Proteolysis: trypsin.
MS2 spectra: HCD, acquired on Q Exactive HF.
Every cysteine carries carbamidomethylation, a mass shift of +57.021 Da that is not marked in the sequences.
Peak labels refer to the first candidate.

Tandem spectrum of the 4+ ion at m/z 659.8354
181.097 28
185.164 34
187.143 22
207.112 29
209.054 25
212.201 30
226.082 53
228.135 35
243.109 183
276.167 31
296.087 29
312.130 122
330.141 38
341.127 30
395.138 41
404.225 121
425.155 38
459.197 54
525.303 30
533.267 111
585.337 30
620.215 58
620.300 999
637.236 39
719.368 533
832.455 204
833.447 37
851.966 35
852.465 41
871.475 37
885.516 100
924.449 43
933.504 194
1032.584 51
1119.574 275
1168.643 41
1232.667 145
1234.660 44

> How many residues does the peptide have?
The peptide is 22 residues long.

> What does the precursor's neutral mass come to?
From (m/z − 1.00728) × 4 we get 2635.312 Da.

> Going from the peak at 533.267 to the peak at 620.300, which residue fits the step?
The difference is 87.033, which corresponds to serine (S), residue mass 87.032.

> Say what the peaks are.
276.167  y2 +TR
404.225  y3 +Q
533.267  y4 +E
620.300  y5 +S
719.368  y6 +V
832.455  y7 +L
933.504  y8 +T
1119.574  y9 +W
1232.667  y10 +L
851.966  y14 2+
243.109  b2 +NQ
330.141  b3 +S
637.236  b5 +FC
226.082  b2-NH3
312.130  b3-H2O
459.197  b4-H2O
620.215  b5-NH3
228.135  int(NL)
395.138  int(SFC)
525.303  int(PTVNL)
852.465  y14 2+ isotope

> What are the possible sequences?
NQSFCPTVNLDKLWTLVSEQTR - secure

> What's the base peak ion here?
Ion y5 is the peak at m/z 620.300: the last 5 residues (SEQTR), charge 1+.